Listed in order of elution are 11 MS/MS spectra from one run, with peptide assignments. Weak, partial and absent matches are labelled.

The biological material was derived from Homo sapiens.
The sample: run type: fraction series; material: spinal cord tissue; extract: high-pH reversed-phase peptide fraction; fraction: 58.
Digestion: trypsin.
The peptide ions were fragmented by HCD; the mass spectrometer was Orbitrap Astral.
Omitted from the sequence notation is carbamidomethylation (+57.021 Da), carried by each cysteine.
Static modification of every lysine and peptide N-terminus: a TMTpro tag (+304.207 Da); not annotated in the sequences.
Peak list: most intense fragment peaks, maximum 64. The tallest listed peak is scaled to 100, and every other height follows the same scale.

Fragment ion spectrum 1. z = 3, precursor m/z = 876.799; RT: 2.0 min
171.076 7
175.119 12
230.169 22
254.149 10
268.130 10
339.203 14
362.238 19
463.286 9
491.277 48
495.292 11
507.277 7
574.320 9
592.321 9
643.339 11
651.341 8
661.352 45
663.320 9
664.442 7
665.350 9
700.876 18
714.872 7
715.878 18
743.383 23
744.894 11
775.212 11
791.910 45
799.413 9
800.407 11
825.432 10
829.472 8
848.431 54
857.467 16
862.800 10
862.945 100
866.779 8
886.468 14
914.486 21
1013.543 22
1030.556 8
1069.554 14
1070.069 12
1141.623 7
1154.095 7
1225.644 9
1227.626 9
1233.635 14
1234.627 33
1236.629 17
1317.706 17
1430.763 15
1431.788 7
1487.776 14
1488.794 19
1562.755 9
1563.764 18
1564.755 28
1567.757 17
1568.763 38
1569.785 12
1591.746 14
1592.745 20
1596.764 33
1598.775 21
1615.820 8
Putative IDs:
1. GEP(ox)GPVGVQGP(ox)P(ox)GPAGEEGKR	likely
Peak assignments: y1 175.119, y3 664.442, y8++ 574.320, y10 1317.706, y11 1430.763, y11++ 715.878, y12 1487.776, y13 1615.820, y15++ 886.468, y19++ 1069.554, b1 362.238, b2 491.277, b4 661.352, b6 857.467, b7 914.486, b8 1013.543, b9 1141.623, b20++ 1227.626, y13-H2O++ 799.413, b4-H2O 643.339, a2 463.286, a6 829.472, internal GPV 254.149, internal P(ox)GP 268.130

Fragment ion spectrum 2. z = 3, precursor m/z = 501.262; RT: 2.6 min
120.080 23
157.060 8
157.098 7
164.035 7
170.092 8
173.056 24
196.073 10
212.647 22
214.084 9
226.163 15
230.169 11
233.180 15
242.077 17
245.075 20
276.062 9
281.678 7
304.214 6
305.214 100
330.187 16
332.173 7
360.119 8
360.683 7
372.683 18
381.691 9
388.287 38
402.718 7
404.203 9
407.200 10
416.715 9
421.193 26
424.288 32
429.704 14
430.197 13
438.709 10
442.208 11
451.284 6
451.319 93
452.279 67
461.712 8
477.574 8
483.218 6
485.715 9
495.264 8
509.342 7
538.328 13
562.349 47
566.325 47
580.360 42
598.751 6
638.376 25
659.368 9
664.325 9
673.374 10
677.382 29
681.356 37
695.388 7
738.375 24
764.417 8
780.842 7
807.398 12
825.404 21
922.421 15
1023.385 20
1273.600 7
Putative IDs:
1. FNDGSD(-h2o)EK	likely
2. FNDGS(-h2o)DEK	long shot
These differ only in where the modification sits.
Peak assignments under the best match: y1 451.319, y1++ 226.163, y2 580.360, y3 677.382, y4 764.417, b1 452.279, b2 566.325, b3 681.356, b4 738.375, b5 825.404, b6 922.421, y2-H2O 562.349, y2-H2O++ 281.678, y3-H2O 659.368, y3-H2O++ 330.187, b3-NH3 664.325, b5-H2O 807.398, a1 424.288, a2 538.328, parent-H2O+++ 495.264, internal DG 173.056, internal GSD(-h2o) 242.077, imm(F) 120.080, whole tag 305.214

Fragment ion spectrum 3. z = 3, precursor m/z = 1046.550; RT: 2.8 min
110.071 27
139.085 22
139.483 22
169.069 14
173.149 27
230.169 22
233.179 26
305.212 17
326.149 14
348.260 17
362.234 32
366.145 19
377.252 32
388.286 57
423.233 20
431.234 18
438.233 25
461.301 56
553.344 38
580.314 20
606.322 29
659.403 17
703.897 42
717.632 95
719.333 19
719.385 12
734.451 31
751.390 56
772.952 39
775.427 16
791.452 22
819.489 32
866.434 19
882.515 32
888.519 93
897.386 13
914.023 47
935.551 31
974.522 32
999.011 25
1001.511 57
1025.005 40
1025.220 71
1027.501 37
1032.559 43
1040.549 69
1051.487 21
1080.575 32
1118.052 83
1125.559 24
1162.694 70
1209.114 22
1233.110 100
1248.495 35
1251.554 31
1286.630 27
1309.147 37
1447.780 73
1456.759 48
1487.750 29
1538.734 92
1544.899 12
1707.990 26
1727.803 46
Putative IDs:
1. AEVDM(ox)DTDAPQVSHKPGGEPK isolated at M+1	toss-up
Peak assignments: y4 734.451, y5 791.452, y6 888.519, y9 1544.899, y9++ 772.952, b4 719.385, b5 866.434, y3-H2O 659.403, b19-NH3++ 1286.630, a1 348.260, parent-NH3+++ 1040.549, imm(H) 110.071, whole tag 305.212

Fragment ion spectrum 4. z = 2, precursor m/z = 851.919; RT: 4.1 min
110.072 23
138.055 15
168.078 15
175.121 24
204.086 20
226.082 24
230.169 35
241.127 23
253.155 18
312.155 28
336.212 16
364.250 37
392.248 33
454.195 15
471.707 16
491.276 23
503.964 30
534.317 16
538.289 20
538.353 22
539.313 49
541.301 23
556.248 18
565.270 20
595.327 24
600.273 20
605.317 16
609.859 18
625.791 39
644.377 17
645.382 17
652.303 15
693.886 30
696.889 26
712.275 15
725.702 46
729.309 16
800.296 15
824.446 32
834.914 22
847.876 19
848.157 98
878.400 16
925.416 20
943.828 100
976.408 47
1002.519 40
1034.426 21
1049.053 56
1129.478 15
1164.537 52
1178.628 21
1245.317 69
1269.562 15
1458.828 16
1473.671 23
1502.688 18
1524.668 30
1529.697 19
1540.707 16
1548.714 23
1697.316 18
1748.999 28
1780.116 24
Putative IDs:
1. SFPSTANEENFR	likely
Peak assignments: y1 175.121, y4 565.270, y10 1164.537, b1 392.248, b2 539.313, b5 824.446, a1 364.250

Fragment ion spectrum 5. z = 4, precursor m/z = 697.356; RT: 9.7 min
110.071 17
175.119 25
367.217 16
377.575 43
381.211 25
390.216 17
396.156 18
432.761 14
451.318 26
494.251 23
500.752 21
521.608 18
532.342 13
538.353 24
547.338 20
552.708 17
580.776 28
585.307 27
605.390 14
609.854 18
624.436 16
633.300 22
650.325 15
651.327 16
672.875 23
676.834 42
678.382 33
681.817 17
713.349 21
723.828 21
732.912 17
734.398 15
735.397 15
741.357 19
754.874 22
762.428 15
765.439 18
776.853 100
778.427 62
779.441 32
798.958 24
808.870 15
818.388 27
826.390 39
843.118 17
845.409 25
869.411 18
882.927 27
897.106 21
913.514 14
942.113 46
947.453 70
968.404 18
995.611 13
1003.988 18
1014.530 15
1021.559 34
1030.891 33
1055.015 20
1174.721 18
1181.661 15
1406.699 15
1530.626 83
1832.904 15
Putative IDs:
1. LEMTLEIVAESEHEERPAGQGR isolated at M+1	very likely
Modified residues: only the fixed ones | Molecular formula: C111[13C]7H194N32[15N]2O41S | Calculated mass: 2784.4037 Da | Explained intensity: 29%
Peak assignments: y1 175.119, y6 585.307, y11++ 633.300, y14++ 776.853, y15++ 826.390, y16++ 882.927, y17++ 947.453, y18++ 1003.988, b2 547.338, b3 678.382, b4 779.441, b6 1021.559, imm(H) 110.071

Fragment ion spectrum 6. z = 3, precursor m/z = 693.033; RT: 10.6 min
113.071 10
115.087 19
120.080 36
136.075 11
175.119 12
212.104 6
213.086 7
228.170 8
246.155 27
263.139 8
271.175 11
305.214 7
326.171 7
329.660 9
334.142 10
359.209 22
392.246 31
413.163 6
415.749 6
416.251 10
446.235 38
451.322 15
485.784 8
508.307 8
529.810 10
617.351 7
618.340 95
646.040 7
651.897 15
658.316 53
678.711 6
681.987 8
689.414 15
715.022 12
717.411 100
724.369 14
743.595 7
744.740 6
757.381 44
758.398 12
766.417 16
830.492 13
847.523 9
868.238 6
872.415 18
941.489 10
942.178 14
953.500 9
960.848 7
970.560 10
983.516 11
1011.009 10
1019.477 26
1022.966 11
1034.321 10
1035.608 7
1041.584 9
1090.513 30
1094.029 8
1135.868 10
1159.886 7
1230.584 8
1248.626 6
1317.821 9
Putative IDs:
1. SPEVLRAFDVPDAEAR isolated at M+1	very likely
Modified residues: only the fixed ones | Molecular formula: C85[13C]7H147N23[15N]2O29 | Calculated mass: 2075.0972 Da | Explained intensity: 57%
Peak assignments: y1 175.119, y2 246.155, y4 446.235, y6 658.316, y6++ 329.660, y7 757.381, y8 872.415, y9 1019.477, y10 1090.513, b1 392.246, b3 618.340, b4 717.411, b5 830.492, a4 689.414, internal PD 213.086, internal PEV 326.171, internal AFD 334.142, internal PDAE 413.163, imm(F) 120.080, whole tag 305.214

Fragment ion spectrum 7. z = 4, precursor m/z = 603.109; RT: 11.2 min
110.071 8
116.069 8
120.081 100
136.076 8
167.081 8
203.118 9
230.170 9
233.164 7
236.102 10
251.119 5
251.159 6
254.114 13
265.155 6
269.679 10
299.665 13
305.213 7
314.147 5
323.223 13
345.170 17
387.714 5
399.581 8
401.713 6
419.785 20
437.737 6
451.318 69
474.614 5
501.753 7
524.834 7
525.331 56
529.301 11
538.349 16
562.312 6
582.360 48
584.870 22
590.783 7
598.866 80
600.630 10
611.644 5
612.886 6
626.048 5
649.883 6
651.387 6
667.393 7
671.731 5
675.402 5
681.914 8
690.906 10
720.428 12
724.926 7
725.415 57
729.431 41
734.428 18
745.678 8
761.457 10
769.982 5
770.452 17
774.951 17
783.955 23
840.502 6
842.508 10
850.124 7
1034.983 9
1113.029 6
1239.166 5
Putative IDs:
1. KTPNFPSSVLFMK isolated at M+1	near certain
Modified residues: only the fixed ones | Molecular formula: C94[13C]21H185N19[15N]6O27S | Calculated mass: 2407.4119 Da | Explained intensity: 59%
Peak assignments: y1 451.318, y2 582.360, y3 729.431, y4 842.508, b2++ 419.785, b4++ 525.331, b5++ 598.866, b7++ 690.906, b8++ 734.428, b9++ 783.955, b10++ 840.502, b7-H2O++ 681.914, b8-H2O++ 725.415, b9-H2O++ 774.951, imm(F) 120.081, whole tag 305.213

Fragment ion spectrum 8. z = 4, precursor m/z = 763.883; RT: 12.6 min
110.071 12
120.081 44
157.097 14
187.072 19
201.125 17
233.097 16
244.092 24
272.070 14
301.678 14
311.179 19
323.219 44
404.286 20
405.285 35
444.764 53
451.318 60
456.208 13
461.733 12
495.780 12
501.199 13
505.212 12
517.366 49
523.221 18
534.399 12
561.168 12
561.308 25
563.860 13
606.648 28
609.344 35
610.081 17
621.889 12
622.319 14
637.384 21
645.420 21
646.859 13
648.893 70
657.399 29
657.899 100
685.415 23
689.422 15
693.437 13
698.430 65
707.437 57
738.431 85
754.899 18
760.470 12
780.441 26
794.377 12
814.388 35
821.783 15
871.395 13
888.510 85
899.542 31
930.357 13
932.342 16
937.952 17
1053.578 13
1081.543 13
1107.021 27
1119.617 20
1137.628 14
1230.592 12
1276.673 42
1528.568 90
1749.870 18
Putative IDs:
1. VIQNEFTVGEECELETMTGEK isolated at M+1	very likely
Modified residues: only the fixed ones | Molecular formula: C118[13C]14H213N27[15N]4O46S2 | Calculated mass: 3050.5073 Da | Explained intensity: 23%
Peak assignments: y1 451.318, y3 637.384, y4 738.431, b1 404.286, b2 517.366, b3 645.420, b5 888.510, y7-H2O 1081.543, y12-H2O++ 871.395, imm(F) 120.081

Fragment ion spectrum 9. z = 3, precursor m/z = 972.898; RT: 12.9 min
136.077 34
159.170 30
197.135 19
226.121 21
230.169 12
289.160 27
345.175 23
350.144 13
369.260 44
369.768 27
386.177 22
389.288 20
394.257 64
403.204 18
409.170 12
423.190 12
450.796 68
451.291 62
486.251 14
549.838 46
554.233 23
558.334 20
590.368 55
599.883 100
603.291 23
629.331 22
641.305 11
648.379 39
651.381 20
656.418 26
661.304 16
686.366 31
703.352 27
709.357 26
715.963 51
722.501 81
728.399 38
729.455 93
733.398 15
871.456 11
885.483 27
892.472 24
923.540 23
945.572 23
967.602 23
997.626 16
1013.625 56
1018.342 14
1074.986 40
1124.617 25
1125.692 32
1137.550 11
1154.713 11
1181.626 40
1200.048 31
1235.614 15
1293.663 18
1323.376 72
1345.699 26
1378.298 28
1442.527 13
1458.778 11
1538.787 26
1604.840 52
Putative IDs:
1. KYPTVLFIYGGPQVQLVNNR isolated at M+2	near certain
Modified residues: only the fixed ones | Molecular formula: C124[13C]14H218N30[15N]4O34 | Calculated mass: 2913.6726 Da | Explained intensity: 27%
Peak assignments: y2 289.160, y3 403.204, y10 1124.617, y11 1181.626, y14 1604.840, b1++ 369.260, b2++ 450.796, b3 997.626, b4++ 549.838, b7++ 729.455, y3-NH3 386.177, b5-H2O++ 590.368, imm(Y) 136.077

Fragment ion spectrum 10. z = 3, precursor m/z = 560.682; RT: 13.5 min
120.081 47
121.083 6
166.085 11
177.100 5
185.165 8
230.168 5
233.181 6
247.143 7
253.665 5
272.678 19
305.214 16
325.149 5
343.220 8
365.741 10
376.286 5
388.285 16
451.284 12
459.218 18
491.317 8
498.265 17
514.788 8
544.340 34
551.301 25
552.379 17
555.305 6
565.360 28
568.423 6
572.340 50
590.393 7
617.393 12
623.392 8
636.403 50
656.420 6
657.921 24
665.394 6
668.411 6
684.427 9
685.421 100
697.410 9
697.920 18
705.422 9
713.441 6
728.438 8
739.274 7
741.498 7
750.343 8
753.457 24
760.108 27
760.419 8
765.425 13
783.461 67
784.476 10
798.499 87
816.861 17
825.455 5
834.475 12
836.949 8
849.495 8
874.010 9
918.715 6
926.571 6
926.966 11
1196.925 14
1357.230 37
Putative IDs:
1. D(-h2o)AVLLVFANK	very likely
Modified residues: dehydration on D1 | Molecular formula: C67[13C]14H132N14[15N]4O19 | Calculated mass: 1679.0267 Da | Explained intensity: 46%
Peak assignments: y2 565.360, y3 636.403, y4 783.461, b3 572.340, b4 685.421, b5 798.499, a3 544.340, internal VF 247.143, imm(F) 120.081, whole tag 305.214, imm(F) M+1 121.083

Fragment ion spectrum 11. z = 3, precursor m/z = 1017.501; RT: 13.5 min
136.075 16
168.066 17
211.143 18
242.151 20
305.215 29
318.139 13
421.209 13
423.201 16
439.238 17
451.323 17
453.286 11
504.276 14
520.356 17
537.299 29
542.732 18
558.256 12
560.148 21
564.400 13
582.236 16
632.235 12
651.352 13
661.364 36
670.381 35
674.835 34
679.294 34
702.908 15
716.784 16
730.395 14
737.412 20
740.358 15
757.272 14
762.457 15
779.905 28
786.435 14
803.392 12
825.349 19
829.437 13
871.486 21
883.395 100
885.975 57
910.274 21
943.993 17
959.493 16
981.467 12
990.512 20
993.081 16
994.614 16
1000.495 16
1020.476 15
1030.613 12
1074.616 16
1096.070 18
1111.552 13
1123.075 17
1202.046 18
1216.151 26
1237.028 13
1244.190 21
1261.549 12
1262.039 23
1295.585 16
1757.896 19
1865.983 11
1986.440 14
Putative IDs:
1. DHLPPPEEEPLVLM(ox)CGPPPMIQYA	long shot
2. DHLPPPEEEPLVLMCGPPPM(ox)IQYA	long shot
These differ only in where the modification sits.
Peak assignments under the best match: b3 670.381, b9++ 674.835, b11++ 779.905, b12++ 829.437, b13++ 885.975, b14++ 959.493, imm(Y) 136.075, whole tag 305.215